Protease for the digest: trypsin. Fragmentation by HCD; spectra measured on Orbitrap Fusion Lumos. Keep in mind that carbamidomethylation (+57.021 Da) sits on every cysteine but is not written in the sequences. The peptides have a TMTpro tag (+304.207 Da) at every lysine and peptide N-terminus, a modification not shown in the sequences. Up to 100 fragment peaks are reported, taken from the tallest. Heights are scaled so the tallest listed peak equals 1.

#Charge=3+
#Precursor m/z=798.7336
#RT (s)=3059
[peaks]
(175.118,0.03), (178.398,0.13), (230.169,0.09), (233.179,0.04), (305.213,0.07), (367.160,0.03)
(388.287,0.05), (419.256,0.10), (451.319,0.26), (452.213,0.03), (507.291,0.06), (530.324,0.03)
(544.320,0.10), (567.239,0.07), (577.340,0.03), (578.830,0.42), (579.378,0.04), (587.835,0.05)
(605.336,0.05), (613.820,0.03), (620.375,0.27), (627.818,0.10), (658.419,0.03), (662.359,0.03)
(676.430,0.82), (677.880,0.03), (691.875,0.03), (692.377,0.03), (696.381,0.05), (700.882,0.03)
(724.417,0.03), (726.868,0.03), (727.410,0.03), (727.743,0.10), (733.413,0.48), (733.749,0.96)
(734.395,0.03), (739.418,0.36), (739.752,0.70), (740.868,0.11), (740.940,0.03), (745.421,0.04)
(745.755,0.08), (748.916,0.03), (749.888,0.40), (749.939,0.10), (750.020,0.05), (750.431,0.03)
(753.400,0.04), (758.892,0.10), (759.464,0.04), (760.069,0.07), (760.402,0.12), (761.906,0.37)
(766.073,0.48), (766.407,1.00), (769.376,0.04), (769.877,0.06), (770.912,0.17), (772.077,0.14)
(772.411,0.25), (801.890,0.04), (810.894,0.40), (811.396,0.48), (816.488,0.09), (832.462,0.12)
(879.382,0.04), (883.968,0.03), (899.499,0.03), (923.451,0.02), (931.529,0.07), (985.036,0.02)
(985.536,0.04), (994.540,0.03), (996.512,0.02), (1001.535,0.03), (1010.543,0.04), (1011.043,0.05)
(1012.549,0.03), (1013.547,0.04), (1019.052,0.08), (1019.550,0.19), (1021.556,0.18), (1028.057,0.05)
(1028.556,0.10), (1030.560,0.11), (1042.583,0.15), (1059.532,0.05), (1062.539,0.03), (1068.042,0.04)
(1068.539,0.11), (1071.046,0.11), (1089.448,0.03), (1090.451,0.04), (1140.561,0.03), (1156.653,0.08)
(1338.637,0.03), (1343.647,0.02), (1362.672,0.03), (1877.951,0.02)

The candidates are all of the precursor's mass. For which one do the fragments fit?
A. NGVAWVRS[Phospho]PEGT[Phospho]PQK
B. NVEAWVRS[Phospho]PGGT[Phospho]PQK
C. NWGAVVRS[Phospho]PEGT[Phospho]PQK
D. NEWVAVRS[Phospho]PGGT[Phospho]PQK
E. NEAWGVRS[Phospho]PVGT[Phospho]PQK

NWGAVVRS[Phospho]PEGT[Phospho]PQK, labeled C. Ion types: b and y; matched: 11 for A, 7 for B, 13 for C, 7 for D and 7 for E.

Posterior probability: 99%
What each peak is: 451.319 y1+ +K; 579.378 y2+ +Q; 676.430 y3+ +P; 1140.561 y7+; 419.256 b1+ +N; 605.336 b2+ +W; 662.359 b3+ +G; 832.462 b5+ +AV; 931.529 b6+ +V; 544.320 b7++ +R; 627.818 b8++ +S[Phospho]; 740.868 b10++ +PE; 769.376 b11++ +G; 658.419 y3-H2O+; 759.464 y4-H3PO4+; 816.488 y5-H3PO4+; 1042.583 y7-H3PO4+; 1877.951 y14-H3PO4+; 1156.653 b8-H3PO4+; 578.830 b8-H3PO4++; 691.875 b10-H3PO4++; 810.894 b12-H3PO4++; 923.451 b14-H3PO4++; 577.340 a2+; 766.073 parent-H3PO4+++; 305.213 whole tag; 692.377 b10-H3PO4++ isotope; 766.407 parent-H3PO4+++ isotope; 769.877 b11++ isotope; 811.396 b12-H3PO4++ isotope